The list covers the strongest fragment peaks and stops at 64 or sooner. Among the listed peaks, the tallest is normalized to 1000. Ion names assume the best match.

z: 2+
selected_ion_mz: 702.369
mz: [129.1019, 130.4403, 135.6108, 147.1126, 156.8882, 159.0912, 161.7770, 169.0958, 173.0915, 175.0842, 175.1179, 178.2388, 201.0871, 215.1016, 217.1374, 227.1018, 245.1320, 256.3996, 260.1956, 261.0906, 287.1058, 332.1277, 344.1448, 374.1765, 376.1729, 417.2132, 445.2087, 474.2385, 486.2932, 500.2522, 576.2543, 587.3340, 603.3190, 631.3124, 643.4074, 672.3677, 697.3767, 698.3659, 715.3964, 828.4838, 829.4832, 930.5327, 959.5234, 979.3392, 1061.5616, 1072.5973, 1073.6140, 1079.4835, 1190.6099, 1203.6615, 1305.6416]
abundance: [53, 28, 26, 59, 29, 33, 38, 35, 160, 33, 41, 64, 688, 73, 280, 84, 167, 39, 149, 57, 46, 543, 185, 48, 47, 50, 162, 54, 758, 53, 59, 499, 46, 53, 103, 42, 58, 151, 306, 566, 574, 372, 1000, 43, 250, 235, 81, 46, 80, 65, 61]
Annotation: 147.11 y1 +K, 260.20 y2 +I, 486.29 y4 +PE, 587.33 y5 +T, 715.40 y6 +Q, 828.48 y7 +I, 959.52 y8 +M, 1072.60 y9 +L, 1203.66 y10 +M, 201.09 b2 +AE, 332.13 b3 +M, 445.21 b4 +L, 576.25 b5 +M, 129.10 y1-H2O, 697.38 y6-H2O, 698.37 y6-NH3, 173.09 a2, 217.14 internal ML-CO, 227.10 internal PE, 245.13 internal ML, 261.09 internal EM, 374.18 internal EML, 376.17 internal MLM, 474.24 internal MIQT, 829.48 y7 isotope
Peptide matches:
1) AEMLMIQTPEIK: 99%
Monoisotopic mass: 1402.7200 Da
Share of listed intensity explained: 78%
Bonds covered: 9 of 11
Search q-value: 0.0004
Source protein: Huntington interacting protein related 1 isoform X1 (LOC113501983, A0A7E5WEL9)
Position in protein: 407-418

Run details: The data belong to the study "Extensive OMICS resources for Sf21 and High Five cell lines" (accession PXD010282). Species listed for the study: Spodoptera frugiperda and Trichoplusia ni. Proteins were cut into peptides with trypsin. Fragments with a clear isotope pattern were recalculated as singly charged ions.